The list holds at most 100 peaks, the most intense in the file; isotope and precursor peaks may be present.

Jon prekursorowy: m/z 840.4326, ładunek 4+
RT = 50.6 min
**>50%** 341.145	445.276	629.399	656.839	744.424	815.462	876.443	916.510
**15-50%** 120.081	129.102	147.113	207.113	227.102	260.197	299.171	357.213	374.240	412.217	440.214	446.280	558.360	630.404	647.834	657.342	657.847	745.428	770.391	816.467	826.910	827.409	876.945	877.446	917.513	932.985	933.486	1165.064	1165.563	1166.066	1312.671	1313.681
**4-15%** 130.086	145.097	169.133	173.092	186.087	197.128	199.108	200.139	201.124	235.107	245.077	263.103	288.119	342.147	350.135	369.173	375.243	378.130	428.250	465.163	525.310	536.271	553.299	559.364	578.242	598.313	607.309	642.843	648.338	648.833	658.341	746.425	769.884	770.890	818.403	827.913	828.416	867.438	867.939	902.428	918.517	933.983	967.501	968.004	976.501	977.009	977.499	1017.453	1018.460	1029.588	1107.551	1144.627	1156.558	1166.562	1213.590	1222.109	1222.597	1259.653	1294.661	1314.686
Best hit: KKKEPVGDDESVPENVLSFDDLTADALANLK as its M+1 isotope
Conf.: 90%
Chemical formula: C146H237N37O53 | Monoisotopic mass: 3356.6987 Da | Share of listed intensity explained: 92% | Protein match: Serine--tRNA ligase, cytoplasmic (SARS1, P49591) | Location: 69-99 | Protein's organism: Homo sapiens | Residues the ladder does not order: K3-S11, P13-E14
Annotated peaks:
- y7, 744.424
- y8, 815.462
- y4, 445.276
- b12++, 656.839
- int(PEN), 341.145
- y9, 916.510
- y6, 629.399
- b16++, 876.443
- b12++ 13C, 657.342
- y3, 374.240
- y5, 558.360
- b16++ 13C, 876.945
- y7 13C, 745.428
- b12, 1312.671
- int(VPEN), 440.214
- y9 13C, 917.513
- y8 13C, 816.467
- b15++, 826.910
- b17++, 932.985
- b21++, 1165.064
- b21++ 13C, 1165.563
- b15++ 13C, 827.409
- y2, 260.197
- int(EP), 227.102
- b17++ 13C, 933.486
- imm. F, 120.081
- b2++, 129.102
- int(SF-CO), 207.113
- y1, 147.113
- b12 13C, 1313.681
- b21++ 13C2, 1166.066
- b12-H2O++, 647.834
- y3-NH3, 357.213
- int(LAN), 299.171
- y6 13C, 630.404
- y4 13C, 446.280
- b16++ 13C2, 877.446
- b14++ 13C, 770.391
- b12++ 13C2, 657.847
- b15++ 13C2, 827.913
- int(PENVL), 553.299
- int(EP-CO), 199.108
- y5 13C, 559.364
- int(FDD), 378.130
- b21++ 13C3, 1166.562
- int(TA-CO), 145.097
- b14++, 769.884
- b18-H2O++, 967.501
- y1-NH3, 130.086
- int(AN), 186.087
- b12-H2O++ 13C, 648.338
- b17++ 13C2, 933.983
- int(SF), 235.107
- b18++ 13C, 977.009
- int(LS), 201.124
- y4-NH3, 428.250
- y9 13C2, 918.517
- b18++, 976.501
- y11, 1144.627
- y3 13C, 375.243
- b16-H2O++, 867.438
- b15++ 13C3, 828.416
- int(SFDD), 465.163
- int(TA), 173.092
- b11++, 607.309
- int(FD), 263.103
- b12-H2O, 1294.661
- int(DE), 245.077
- y12, 1259.653
- int(PEN) 13C, 342.147
- b12 13C2, 1314.686
- b21-NH3++, 1156.558
- b20++, 1107.551
- int(TAD), 288.119
- int(SFD), 350.135
- int(PV), 197.128
- int(PV-CO), 169.133
- b16-H2O++ 13C, 867.939
- b18-H2O++ 13C, 968.004
- y10, 1029.588
- b15-NH3++, 818.403
- b14++ 13C2, 770.890

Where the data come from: Species sampled: Homo sapiens. Dissociation method: HCD.